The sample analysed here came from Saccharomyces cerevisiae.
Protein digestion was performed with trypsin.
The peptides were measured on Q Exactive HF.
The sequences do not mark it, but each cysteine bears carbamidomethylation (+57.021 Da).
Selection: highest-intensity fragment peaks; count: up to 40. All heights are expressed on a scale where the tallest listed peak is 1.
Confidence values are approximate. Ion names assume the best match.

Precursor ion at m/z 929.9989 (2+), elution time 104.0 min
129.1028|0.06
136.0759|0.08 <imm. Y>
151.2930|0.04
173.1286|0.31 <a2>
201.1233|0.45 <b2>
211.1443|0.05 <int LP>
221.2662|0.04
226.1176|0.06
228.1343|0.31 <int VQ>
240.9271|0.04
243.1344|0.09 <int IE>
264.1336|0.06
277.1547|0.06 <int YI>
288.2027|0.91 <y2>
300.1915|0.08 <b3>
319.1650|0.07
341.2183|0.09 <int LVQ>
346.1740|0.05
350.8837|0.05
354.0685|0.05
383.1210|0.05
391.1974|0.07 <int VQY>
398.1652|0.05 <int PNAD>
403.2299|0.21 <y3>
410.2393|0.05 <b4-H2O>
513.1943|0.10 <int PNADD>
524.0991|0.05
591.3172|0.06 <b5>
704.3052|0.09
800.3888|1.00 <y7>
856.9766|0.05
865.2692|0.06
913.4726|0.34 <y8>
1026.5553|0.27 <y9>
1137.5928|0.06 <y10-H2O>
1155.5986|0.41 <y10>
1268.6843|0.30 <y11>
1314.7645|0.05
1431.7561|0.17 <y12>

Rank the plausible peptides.
SLVQYIELLPNADDIR [high, 99%]

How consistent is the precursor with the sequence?
By calculation the m/z is 929.9991, which means an error of -0.2 ppm.

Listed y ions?
y2, y3, y7, y8, y9, y10, y11 and y12.